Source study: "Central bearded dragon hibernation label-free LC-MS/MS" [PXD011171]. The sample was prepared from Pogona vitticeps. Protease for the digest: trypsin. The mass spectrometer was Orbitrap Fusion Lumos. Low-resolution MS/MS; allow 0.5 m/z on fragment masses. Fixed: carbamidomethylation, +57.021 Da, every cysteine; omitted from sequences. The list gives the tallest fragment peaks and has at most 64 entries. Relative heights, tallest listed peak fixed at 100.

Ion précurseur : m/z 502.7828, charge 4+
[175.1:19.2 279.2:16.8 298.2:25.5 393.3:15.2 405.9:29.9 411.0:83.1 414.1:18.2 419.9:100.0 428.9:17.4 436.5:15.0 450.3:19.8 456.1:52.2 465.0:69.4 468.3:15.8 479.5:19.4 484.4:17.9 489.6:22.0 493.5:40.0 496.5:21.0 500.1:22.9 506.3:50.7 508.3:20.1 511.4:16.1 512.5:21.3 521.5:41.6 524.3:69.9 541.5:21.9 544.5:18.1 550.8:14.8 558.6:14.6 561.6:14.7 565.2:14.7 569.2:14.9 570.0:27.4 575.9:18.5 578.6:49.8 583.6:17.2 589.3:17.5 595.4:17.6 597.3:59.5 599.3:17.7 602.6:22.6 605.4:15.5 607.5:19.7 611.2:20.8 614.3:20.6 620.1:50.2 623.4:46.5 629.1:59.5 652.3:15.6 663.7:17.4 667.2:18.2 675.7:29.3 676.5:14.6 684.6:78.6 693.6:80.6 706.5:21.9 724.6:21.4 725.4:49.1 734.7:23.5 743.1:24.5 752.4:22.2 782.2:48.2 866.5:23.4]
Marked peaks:
  175.1 y1+ +R
  436.5 y7++
  465.0 y8++ +G
  521.5 y9++ +L
  578.6 y10++ +N
  629.1 y11++ +T
  419.9 y11+++
  693.6 y12++ +E
  743.1 y13++ +V
  524.3 b5+
  623.4 b6+ +V
  752.4 b7+ +E
  484.4 b9++ +TN
  725.4 b14++
  782.2 b15++ +I
  393.3 b4-H2O+
  506.3 b5-H2O+
  605.4 b6-H2O+
Peptide: HSVSIVETNLGVGRIDRR 99%
Elemental formula: C84H146N30O27 | Mass error: +2.3 ppm | Intensity explained: 41% | Cleavages seen: 10 of 17 | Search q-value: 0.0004 | From protein: Rap guanine nucleotide exchange factor 2 (RAPGEF2, A0A6J0SL10) | Species: Pogona vitticeps | Measured neutral mass: 2007.102 Da | Order not shown by the fragments: H1-I5, V12-R14, D16-R17